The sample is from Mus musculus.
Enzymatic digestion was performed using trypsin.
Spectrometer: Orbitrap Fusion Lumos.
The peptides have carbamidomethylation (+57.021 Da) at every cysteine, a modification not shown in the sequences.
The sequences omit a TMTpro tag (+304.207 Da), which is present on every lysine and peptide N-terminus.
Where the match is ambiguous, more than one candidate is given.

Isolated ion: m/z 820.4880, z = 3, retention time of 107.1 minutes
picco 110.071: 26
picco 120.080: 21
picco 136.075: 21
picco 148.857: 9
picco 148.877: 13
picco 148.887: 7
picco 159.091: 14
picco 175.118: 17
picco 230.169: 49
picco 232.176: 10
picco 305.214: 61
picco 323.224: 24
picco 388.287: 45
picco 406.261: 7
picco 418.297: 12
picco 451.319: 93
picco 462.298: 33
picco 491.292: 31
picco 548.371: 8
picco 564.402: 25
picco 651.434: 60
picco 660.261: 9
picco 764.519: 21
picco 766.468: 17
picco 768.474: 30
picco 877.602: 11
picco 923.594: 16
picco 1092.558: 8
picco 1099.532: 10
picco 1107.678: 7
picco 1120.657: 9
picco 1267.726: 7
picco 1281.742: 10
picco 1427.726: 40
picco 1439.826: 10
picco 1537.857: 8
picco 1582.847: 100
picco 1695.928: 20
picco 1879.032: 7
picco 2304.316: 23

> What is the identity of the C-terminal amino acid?
Lysine (K).

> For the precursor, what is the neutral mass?
By the relation M = (m/z − 1.00728) × 3, M is 2458.442 Da.

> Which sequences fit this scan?
  WKPSSSWDLISLK - 99%

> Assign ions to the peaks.
451.319: y1; 564.402: y2; 651.434: y3; 764.519: y4; 877.602: y5; 491.292: b1; 923.594: b2; 462.298: b2^2; 1107.678: b4; 1281.742: b6; 1582.847: b8; 1695.928: b9; 1879.032: b11-17; 660.261: int PSSSWD; 159.091: imm W; 305.214: intact tag

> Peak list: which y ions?
y1, y2, y3, y4 and y5.